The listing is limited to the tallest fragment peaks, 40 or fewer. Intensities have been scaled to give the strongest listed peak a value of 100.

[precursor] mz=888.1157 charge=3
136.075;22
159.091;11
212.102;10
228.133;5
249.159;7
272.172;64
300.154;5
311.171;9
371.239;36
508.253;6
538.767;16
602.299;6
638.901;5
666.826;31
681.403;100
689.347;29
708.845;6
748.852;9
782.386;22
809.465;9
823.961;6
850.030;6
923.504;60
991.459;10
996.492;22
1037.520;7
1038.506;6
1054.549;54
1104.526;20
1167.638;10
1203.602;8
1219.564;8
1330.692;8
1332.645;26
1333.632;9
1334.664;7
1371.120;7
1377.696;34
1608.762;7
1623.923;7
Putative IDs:
1) LGELPHDQDVVEYIMNQPNVVPR | confident, 99%
Modified residues: none; Molecular formula: C117H184N32O37S; Calculated monoisotopic mass: 2661.3221 Da; Intensity explained: 69%; Species: Homo sapiens; Neutral mass: 2661.325 Da
Peak annotations: y2 at 272.172; y3 at 371.239; y6 at 681.403; y7 at 809.465; y8 at 923.504; y9 at 1054.549; y10 at 1167.638; y11 at 1330.692; b3 at 300.154; b10 at 1104.526; b11 at 1203.602; b11 2+ at 602.299; b12 at 1332.645; b12 2+ at 666.826; b14 at 1608.762; b17 2+ at 991.459; y9-NH3 at 1037.520; PN internal at 212.102; PNV internal at 311.171; immonium Y at 136.075

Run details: Organism of origin: Homo sapiens. Ion dissociation was performed by HCD.